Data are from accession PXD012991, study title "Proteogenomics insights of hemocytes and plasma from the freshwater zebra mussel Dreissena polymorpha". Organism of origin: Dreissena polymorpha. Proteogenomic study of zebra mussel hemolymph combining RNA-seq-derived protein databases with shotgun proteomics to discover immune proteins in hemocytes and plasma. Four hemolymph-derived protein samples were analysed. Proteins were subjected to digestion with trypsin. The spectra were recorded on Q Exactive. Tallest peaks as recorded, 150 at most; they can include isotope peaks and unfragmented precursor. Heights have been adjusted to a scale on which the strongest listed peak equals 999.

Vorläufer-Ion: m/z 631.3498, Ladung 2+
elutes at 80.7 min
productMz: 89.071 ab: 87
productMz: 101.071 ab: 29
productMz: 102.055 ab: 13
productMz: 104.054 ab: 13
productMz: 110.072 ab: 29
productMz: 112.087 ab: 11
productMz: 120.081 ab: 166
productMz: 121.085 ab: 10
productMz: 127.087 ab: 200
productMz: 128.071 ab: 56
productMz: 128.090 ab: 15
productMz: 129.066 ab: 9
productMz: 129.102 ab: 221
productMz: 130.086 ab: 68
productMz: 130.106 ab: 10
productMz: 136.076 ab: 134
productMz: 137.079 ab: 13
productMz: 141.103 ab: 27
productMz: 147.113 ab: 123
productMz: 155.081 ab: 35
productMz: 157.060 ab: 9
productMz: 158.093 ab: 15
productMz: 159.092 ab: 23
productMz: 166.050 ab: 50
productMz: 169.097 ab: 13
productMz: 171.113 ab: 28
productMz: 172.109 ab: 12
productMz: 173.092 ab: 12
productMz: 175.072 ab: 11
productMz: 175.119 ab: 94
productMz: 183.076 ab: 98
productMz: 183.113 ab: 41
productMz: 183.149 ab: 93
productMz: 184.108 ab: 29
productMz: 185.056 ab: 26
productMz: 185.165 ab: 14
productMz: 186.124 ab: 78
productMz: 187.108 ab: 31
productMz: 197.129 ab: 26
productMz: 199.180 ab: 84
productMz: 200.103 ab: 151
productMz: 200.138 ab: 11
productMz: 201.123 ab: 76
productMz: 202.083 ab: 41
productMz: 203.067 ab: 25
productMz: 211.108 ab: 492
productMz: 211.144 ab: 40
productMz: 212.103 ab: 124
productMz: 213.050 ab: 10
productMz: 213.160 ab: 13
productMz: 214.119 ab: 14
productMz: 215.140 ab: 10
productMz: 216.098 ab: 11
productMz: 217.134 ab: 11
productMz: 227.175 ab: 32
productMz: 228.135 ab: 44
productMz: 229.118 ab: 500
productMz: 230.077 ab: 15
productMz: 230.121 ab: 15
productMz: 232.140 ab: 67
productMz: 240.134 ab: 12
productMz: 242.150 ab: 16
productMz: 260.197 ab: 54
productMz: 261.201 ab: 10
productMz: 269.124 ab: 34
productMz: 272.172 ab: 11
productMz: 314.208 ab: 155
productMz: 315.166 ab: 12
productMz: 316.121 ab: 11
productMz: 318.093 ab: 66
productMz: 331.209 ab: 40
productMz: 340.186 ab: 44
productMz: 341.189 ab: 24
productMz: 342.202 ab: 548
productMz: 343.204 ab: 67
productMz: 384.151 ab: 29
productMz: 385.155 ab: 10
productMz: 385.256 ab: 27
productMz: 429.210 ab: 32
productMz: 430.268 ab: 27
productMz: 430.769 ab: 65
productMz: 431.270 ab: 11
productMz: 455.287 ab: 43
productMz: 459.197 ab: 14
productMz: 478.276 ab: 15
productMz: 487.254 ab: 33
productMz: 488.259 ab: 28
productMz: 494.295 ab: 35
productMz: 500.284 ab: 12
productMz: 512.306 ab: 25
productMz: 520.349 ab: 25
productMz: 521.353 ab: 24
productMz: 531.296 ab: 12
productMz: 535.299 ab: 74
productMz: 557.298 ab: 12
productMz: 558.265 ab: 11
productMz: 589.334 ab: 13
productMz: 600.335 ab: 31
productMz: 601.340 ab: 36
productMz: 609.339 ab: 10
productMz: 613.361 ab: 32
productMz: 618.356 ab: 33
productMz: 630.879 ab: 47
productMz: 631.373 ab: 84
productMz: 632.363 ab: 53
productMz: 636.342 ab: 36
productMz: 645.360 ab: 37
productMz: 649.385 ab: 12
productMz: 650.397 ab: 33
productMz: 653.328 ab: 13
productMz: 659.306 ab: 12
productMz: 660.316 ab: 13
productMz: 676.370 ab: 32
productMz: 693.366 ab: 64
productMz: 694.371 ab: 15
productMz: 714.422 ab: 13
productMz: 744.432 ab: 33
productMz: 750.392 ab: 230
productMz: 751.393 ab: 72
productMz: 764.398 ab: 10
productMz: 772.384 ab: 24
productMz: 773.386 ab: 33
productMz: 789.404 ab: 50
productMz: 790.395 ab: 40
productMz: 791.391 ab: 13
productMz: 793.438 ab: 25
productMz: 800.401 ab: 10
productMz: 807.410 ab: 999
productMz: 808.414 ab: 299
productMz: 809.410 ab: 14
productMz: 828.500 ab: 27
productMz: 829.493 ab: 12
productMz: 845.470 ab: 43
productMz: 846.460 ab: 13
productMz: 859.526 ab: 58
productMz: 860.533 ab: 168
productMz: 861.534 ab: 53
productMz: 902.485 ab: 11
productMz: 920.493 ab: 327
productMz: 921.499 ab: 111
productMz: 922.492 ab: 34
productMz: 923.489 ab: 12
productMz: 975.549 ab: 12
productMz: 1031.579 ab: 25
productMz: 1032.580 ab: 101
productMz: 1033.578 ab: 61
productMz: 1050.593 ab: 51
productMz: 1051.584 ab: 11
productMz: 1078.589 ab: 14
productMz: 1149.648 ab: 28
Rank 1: [Acetyl]-SVLIGGGTGFVGR [0.99]
PTMs: acetylation on the N-terminus
Theoretical neutral mass: 1260.6826 Da
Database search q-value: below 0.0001
Neutral mass: 1260.685 Da
What each peak is:
| m/z | ion |
|---|---|
| 175.119 | y1 +R |
| 232.140 | y2 +G |
| 331.209 | y3 +V |
| 478.276 | y4 +F |
| 535.299 | y5 +G |
| 636.342 | y6 +T |
| 693.366 | y7 +G |
| 750.392 | y8 +G |
| 807.410 | y9 +G |
| 920.493 | y10 +I |
| 229.118 | b2 +[Acetyl]-SV |
| 342.202 | b3 +L |
| 455.287 | b4 +I |
| 512.306 | b5 +G |
| 158.093 | y1-NH3 |
| 789.404 | y9-H2O |
| 902.485 | y10-H2O |
| 211.108 | b2-H2O |
| 494.295 | b5-H2O |
| 102.055 | a1 |
| 201.123 | a2 |
| 314.208 | a3 |
| 171.113 | internal IG |
| 185.165 | internal VL-CO |
| 199.180 | internal LI-CO |
| 213.160 | internal VL |
| 216.098 | internal GGT |
| 227.175 | internal LI |
| 228.135 | internal IGG |
| 112.087 | immonium R-NH3 |
| 120.081 | immonium F |
| 121.085 | immonium F 13C |
| 230.121 | b2 13C |
| 343.204 | b3 13C |
| 694.371 | y7 13C |
| 751.393 | y8 13C |
| 808.414 | y9 13C |
| 809.410 | y9 13C2 |
| 921.499 | y10 13C |